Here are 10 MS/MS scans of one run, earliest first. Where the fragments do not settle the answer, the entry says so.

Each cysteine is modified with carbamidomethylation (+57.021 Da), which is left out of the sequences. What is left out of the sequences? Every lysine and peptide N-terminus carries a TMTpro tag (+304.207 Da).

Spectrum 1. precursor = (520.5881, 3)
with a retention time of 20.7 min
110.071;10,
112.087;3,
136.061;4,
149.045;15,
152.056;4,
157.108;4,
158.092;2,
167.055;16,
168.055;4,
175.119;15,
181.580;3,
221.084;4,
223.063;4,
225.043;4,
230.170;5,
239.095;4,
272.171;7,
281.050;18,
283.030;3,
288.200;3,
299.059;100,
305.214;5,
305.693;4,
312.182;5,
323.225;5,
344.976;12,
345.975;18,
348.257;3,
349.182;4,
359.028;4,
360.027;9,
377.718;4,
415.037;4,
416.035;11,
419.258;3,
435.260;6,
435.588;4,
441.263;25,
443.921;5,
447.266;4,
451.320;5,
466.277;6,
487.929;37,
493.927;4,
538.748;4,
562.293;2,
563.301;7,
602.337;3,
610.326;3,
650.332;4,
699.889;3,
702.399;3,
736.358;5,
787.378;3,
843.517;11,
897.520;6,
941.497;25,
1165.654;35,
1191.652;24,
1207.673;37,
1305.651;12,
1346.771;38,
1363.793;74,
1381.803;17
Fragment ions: 175.119 = y1 +R, 349.182 = y3 +SS, 562.293 = y5 +NV, 736.358 = y7 +SS, 563.301 = b2 +EE, 650.332 = b3 +S, 157.108 = y1-H2O, 158.092 = y1-NH3, 112.087 = R-NH3 immonium, 305.214 = intact tag
Possible sequences: {"EESSSSSNVSSR": "probable"}
Mods: only the fixed ones
Share of listed intensity explained: 7%
Protein: Transcription elongation factor A protein 1 (Tcea1, P10711)
Protein positions: 105-116
Order not fixed by the main ion series: E1-E2, N8-V9

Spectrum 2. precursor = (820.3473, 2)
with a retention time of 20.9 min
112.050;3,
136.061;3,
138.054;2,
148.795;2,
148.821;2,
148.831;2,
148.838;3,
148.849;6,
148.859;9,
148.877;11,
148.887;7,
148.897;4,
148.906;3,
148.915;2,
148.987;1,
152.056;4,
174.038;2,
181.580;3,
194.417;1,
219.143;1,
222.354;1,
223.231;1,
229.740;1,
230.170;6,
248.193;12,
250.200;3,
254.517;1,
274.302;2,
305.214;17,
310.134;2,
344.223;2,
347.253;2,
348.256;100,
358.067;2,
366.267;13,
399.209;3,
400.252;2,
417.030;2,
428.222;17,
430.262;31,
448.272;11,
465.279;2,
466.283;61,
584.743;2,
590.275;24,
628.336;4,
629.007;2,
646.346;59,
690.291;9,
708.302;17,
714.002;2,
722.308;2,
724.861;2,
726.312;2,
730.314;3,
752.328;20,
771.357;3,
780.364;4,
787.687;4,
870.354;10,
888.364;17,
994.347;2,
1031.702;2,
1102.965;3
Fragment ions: 888.364 = y6, 752.328 = b3 +FY[+79.9663]G, 870.354 = y6-H2O, 771.357 = parent-H3PO4²⁺, 305.214 = intact tag
Possible sequences: {"FY[+79.9663]GY[+79.9663]DNLQR": "possible"}

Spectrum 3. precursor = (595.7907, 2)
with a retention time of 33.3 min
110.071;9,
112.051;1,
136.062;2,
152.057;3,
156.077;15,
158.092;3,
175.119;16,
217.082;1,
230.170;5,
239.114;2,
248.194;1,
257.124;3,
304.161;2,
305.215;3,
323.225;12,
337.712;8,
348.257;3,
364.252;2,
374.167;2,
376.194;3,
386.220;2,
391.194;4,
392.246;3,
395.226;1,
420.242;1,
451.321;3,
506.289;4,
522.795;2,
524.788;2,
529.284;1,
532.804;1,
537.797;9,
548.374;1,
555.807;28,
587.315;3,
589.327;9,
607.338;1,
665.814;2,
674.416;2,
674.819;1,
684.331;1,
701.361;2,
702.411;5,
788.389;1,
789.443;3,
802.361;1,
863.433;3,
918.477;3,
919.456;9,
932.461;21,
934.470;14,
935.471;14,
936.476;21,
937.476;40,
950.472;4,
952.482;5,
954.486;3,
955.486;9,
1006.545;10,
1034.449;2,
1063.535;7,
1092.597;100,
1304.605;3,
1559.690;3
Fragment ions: 175.119 = y1 +R, 304.161 = y2 +E, 391.194 = y3 +S, 392.246 = b1 +S, 506.289 = b2 +N, 158.092 = y1-NH3, 374.167 = y3-NH3, 587.315 = y5-H3PO4, 701.361 = y6-H3PO4, 589.327 = b3-H3PO4, 702.411 = b4-H3PO4, 789.443 = b5-H3PO4, 918.477 = b6-H3PO4, 364.252 = a1, 305.215 = intact tag
Possible sequences: {"SNT[+79.9663]LSER": "probable"}
Mods: phosphorylation on T3
Share of listed intensity explained: 14%
Order not fixed by the main ion series: T3-L4

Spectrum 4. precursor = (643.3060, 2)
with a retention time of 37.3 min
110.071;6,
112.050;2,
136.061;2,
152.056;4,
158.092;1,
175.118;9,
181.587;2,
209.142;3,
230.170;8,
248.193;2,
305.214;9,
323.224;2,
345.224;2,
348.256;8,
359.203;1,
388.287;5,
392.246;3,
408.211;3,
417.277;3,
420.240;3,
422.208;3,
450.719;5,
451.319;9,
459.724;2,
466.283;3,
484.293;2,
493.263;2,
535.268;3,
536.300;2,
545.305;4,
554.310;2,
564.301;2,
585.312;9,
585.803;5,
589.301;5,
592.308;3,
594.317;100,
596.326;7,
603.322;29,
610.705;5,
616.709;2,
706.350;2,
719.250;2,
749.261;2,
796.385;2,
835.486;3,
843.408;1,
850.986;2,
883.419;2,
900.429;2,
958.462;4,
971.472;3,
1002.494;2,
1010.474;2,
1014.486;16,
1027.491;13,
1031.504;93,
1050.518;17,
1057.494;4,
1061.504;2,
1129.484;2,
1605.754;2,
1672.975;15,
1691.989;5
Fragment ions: 175.118 = y1 +R, 345.224 = y3 +GL, 596.326 = y6 +GGH, 392.246 = b1 +S, 158.092 = y1-NH3, 796.385 = y8-H3PO4, 592.308 = b3-H3PO4, 706.350 = b5-H3PO4, 843.408 = b6-H3PO4, 422.208 = b6-H3PO4²⁺, 900.429 = b7-H3PO4, 450.719 = b7-H3PO4²⁺, 594.317 = parent-H3PO4²⁺, 110.071 = H immonium, 305.214 = intact tag
Possible sequences: {"SMS[+79.9663]GGHGLR": "probable"}
Mods: phosphorylation on S3
Share of listed intensity explained: 33%
Protein: Tuberin (Tsc2, Q61037)
Protein positions: 1130-1138
Order not fixed by the main ion series: M2-S3, G4-H6, G7-L8

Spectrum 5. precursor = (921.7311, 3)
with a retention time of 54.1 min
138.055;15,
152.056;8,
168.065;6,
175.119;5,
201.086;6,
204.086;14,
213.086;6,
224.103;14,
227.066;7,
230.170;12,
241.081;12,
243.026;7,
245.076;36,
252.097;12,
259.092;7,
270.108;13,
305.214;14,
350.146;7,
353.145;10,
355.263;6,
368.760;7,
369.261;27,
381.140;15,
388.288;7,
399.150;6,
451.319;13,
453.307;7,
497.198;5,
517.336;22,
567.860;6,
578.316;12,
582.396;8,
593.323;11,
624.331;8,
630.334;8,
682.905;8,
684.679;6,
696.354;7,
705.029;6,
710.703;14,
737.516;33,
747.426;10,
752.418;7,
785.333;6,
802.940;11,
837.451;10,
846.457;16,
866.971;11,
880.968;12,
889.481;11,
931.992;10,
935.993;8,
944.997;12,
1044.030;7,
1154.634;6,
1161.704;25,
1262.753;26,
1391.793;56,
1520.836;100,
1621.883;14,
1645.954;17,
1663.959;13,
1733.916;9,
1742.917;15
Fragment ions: 737.516 = b1 +K, 369.261 = b1²⁺, 453.307 = b3²⁺ +PA, 517.336 = b4²⁺ +Q, 245.076 = y2-H2O, 752.418 = b8-H3PO4²⁺, 802.940 = b9-H3PO4²⁺, 846.457 = b10-H3PO4²⁺, 305.214 = intact tag
Possible sequences: {"KPAQET[+79.9663]EETSSQES[+79.9663]AEED": "possible", "KPAQET[+79.9663]EETSS[+79.9663]QESAEED": "unlikely"}

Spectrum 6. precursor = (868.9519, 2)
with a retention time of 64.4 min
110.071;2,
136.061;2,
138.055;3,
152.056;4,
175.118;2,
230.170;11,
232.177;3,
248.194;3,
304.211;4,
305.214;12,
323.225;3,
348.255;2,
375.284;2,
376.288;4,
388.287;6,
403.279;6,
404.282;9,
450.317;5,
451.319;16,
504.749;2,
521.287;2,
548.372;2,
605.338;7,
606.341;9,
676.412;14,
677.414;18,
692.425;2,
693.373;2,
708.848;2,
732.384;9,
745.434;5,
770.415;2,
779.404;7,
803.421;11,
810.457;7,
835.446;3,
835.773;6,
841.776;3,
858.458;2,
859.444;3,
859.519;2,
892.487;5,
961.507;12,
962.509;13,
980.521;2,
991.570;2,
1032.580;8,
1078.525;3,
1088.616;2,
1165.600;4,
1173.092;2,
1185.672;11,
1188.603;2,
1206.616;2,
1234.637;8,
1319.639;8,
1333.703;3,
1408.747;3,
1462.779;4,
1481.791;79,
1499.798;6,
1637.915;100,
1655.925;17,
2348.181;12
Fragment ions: 451.319 = y1 +K, 677.414 = y3 +PE, 404.282 = b1 +V, 606.341 = b3 +SD, 693.373 = b4 +S, 859.519 = y5-H3PO4, 962.509 = b7-H3PO4, 1188.603 = b9-H3PO4, 376.288 = a1, 305.214 = intact tag
Possible sequences: {"VSDSSLS[+79.9663]PEK": "probable"}
Mods: phosphorylation on S7
Share of listed intensity explained: 17%
Protein: Telomere-associated protein RIF1 (Rif1, Q6PR54)
Protein positions: 1677-1686
Order not fixed by the main ion series: S2-D3, S5-S7, P8-E9

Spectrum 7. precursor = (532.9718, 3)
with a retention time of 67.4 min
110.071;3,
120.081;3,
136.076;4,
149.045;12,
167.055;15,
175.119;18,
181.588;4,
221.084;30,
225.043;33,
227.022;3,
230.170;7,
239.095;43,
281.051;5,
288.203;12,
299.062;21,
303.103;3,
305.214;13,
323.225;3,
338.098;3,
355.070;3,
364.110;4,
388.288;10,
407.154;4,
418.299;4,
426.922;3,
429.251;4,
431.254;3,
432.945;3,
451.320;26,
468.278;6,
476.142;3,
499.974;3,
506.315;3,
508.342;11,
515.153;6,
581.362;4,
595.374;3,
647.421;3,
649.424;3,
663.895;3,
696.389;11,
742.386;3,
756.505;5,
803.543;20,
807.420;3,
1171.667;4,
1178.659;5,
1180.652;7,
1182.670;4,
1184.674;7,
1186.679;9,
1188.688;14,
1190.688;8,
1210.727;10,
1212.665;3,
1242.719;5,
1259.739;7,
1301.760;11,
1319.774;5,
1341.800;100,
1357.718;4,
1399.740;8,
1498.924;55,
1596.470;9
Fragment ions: 175.119 = y1 +R, 288.203 = y2 +I, 468.278 = b1 +Y, 581.362 = b2 +I, 696.389 = b3 +D, 803.543 = y4-H3PO4, 136.076 = Y immonium, 305.214 = intact tag
Possible sequences: {"YIDKT[+79.9663]IR": "probable"}
Mods: phosphorylation on T5
Share of listed intensity explained: 13%
Protein: U6 snRNA-associated Sm-like protein LSm7 (Lsm7, Q9CQQ8)
Protein positions: 18-24
Order not fixed by the main ion series: K4-T5

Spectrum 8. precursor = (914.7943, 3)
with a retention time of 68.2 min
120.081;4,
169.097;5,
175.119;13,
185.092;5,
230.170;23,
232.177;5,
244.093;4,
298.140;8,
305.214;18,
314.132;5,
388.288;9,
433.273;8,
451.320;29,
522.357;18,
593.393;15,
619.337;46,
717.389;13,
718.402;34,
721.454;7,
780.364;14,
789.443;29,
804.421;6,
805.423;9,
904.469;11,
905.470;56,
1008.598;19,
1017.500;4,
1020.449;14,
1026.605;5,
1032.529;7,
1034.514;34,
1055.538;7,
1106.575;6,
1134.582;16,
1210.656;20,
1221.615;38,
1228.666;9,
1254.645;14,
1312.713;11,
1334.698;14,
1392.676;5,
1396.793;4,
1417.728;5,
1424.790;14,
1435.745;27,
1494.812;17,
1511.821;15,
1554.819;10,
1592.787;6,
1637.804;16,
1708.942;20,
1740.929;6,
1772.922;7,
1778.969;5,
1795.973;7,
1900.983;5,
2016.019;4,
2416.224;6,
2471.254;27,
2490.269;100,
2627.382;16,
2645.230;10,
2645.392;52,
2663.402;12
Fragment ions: 175.119 = y1 +R, 717.389 = y7, 804.421 = y8 +S, 905.470 = y9 +T, 1034.514 = y10 +E, 1026.605 = b4, 1228.666 = b6 +SD, 1008.598 = b4-H2O, 1210.656 = b6-H2O, 1424.790 = b8-H2O, 1511.821 = b9-H3PO4, 305.214 = intact tag
Possible sequences: {"SKSDSDTLS[+79.9663]VETSPSSVATR": "possible", "SKSDSDT[+79.9663]LSVETSPSSVATR": "unlikely", "SKSDS[+79.9663]DTLSVETSPSSVATR": "unlikely"}
Protein: DNA (cytosine-5)-methyltransferase 1 (Dnmt1, P13864)
Protein positions: 138-157

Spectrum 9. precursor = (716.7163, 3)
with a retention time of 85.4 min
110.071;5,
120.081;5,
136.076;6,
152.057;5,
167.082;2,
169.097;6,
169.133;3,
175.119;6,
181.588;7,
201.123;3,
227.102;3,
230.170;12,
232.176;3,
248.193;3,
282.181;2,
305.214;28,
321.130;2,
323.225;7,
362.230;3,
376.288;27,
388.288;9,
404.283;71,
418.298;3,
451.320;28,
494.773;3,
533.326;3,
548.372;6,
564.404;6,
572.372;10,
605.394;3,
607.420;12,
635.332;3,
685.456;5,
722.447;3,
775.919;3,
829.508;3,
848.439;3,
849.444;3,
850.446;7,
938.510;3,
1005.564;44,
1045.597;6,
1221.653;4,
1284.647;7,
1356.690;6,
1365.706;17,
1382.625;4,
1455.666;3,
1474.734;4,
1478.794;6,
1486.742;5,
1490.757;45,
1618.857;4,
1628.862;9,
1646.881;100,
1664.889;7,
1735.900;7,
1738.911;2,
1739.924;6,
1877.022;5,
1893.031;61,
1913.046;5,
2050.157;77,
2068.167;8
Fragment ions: 451.320 = y1 +K, 607.420 = y2 +R, 722.447 = y3 +D, 1005.564 = y6 +PGE, 404.283 = b1 +V, 572.372 = b3 +PA, 685.456 = b4 +I, 829.508 = b6 +GS, 494.773 = y6-NH3²⁺, 1221.653 = y8-H3PO4, 1365.706 = y10-H3PO4, 1478.794 = y11-H3PO4, 1646.881 = y13-H3PO4, 1045.597 = b8-H3PO4, 376.288 = a1, 169.097 = int PA, 282.181 = int PAI, 120.081 = F immonium, 305.214 = intact tag
Possible sequences: {"VPAIGSFS[+79.9663]PGEDRK": "confident"}
Mods: phosphorylation on S8
Share of listed intensity explained: 50%
Protein: Myosin light chain kinase, smooth muscle (Mylk, Q6PDN3)
Protein positions: 348-361
Order not fixed by the main ion series: P2-A3, G5-S6, F7-S8, P9-E11

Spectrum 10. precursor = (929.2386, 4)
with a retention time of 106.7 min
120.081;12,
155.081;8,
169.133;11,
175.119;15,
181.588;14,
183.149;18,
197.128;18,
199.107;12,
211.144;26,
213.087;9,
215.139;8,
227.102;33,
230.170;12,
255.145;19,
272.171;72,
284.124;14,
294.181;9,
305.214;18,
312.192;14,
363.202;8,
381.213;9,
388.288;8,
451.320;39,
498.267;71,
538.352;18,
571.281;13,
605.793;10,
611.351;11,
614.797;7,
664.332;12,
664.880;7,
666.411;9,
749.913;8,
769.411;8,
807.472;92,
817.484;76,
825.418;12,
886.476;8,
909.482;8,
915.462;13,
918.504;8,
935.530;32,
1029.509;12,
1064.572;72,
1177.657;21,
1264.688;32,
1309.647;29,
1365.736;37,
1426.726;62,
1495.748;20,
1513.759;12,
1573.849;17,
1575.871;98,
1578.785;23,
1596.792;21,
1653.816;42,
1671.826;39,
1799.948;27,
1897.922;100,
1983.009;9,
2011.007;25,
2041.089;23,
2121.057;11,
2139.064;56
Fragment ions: 175.119 = y1 +R, 272.171 = y2 +P, 498.267 = y4 +PE, 611.351 = y5 +I, 807.472 = y7 +PV, 935.530 = y8 +Q, 1064.572 = y9 +E, 1177.657 = y10 +I, 1264.688 = y11 +S, 1365.736 = y12 +T, 1575.871 = y14 +PL, 915.462 = b5, 571.281 = b7²⁺ +PE, 614.797 = b8²⁺ +S, 664.332 = b9²⁺ +V, 1426.726 = b10 +V, 1513.759 = b11 +S, 1671.826 = b13 +TG, 1897.922 = b15 +PE, 2011.007 = b16 +L, 2139.064 = b17 +Q, 255.145 = y2-NH3, 918.504 = y8-NH3, 817.484 = b5-H3PO4, 605.793 = b8-H2O²⁺, 1309.647 = b9-H2O, 664.880 = b10-H3PO4²⁺, 1495.748 = b11-H2O, 1596.792 = b12-H2O, 1573.849 = b13-H3PO4, 1653.816 = b13-H2O, 1799.948 = b15-H3PO4, 2041.089 = b17-H3PO4, 2121.057 = b17-H2O, 1983.009 = a16, 155.081 = int GP, 169.133 = int PV-CO, 183.149 = int PL-CO, 197.128 = int PV, 199.107 = int TP, 211.144 = int PL, 215.139 = int LT, 227.102 = int PE, 284.124 = int GPE, 294.181 = int PLT-H2O, 312.192 = int PLT, 305.214 = intact tag
Possible sequences: {"SS[+79.9663]VRTPESVVSTGPELQPLTSIEQPVIPEPR": "possible", "SSVRT[+79.9663]PESVVSTGPELQPLTSIEQPVIPEPR": "unlikely", "S[+79.9663]SVRTPESVVSTGPELQPLTSIEQPVIPEPR": "unlikely"}
Protein: Mediator of DNA damage checkpoint protein 1 (Mdc1, Q5PSV9)
Protein positions: 1169-1199

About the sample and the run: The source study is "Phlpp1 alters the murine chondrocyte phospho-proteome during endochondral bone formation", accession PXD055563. The biological material was derived from Mus musculus. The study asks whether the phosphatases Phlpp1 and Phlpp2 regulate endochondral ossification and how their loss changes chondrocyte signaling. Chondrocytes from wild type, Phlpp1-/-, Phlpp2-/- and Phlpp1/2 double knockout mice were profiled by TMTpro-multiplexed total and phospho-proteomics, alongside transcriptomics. Recorded for this sample: material: chondrocytes; extract: phosphopeptide enriched (Fe-NTA); fraction: 05. The peptides come from proteins digested with trypsin. The mass spectrometer used for acquisition was Orbitrap Fusion Lumos.